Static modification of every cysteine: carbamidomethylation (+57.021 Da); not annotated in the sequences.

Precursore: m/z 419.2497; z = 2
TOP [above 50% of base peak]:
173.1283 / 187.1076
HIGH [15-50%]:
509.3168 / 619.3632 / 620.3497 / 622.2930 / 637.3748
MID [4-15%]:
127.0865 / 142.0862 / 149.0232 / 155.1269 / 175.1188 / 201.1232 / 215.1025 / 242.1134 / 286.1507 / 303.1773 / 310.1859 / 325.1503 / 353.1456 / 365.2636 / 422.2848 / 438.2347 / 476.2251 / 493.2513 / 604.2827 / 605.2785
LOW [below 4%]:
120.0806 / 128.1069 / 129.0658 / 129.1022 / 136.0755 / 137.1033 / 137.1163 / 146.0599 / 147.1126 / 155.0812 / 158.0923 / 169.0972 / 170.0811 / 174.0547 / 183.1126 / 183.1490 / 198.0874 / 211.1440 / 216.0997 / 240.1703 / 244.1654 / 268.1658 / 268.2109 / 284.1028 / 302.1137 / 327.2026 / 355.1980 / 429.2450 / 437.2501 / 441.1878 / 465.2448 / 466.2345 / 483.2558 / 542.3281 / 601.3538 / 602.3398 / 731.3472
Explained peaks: 127.0865 is int(GP-CO) | 137.1163 is y1-H2O | 155.0812 is int(GP) | 155.1269 is y1 | 173.1283 is a2 | 183.1126 is b2-H2O | 183.1490 is int(PL-CO) | 198.0874 is int(QS-H2O) | 201.1232 is b2 | 211.1440 is int(PL) | 216.0997 is int(QS) | 242.1134 is int(SGP) | 268.1658 is int(GPL) | 268.2109 is y2 | 310.1859 is y6-H2O 2+ | 355.1980 is int(SGPL) | 365.2636 is y3 | 422.2848 is y4 | 509.3168 is y5 | 619.3632 is y6-H2O | 620.3497 is y6-NH3 | 637.3748 is y6
Putative peptide: SIQSGPLK[Label:13C(6)15N(2)]
Confidence in the match: 99%
PTMs: a heavy SILAC label on K8 | Molecular formula: C30[13C]6H64N8[15N]2O12 | Precursor mass error: +0.2 ppm | Share of listed intensity explained: 53% | Cleavages seen: 6 of 7 | From protein: MICOS complex subunit MIC60 (IMMT, Q16891) | Location: 103-110 | Protein's organism: Homo sapiens | Observed mass: 836.485 Da

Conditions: Sample species: Homo sapiens. Measured on Orbitrap Fusion.